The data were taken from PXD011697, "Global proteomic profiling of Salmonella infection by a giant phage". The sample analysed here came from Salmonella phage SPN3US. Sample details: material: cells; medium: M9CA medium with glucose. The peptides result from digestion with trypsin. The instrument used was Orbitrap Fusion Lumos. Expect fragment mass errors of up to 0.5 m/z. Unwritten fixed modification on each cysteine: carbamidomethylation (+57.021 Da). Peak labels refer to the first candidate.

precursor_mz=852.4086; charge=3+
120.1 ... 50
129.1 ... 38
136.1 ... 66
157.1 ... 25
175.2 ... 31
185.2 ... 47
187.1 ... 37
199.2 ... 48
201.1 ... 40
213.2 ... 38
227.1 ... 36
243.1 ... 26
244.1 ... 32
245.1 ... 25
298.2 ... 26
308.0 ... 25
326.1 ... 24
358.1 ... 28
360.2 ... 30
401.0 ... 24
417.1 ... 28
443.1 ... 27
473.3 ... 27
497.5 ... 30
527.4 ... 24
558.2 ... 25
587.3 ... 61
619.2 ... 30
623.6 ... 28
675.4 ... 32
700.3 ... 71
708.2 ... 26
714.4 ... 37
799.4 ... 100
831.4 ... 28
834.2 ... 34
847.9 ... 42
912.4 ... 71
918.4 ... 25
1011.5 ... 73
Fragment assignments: 799.4 y7, 1011.5 y9, 700.3 y6, 912.4 y8, 136.1 imm Y, 587.3 y5, 120.1 imm F, 714.4 b12-H2O++, 175.2 y1, 360.2 y3, 473.3 y4, 708.2 b6, 308.0 b2, 157.1 y1-H2O, 558.2 b9++
Plausible peptides:
1) FCEGDVEYDDNTVVIVLNLGQR | fairly confident
Error: +1.2 ppm
Intensity explained: 47%
Backbone bonds with an ion: 11 of 21
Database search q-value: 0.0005
Measured neutral mass: 2554.204 Da
Order not shown by the fragments: F1-C2, E3-V6, E7-D9, D10-V13, G20-Q21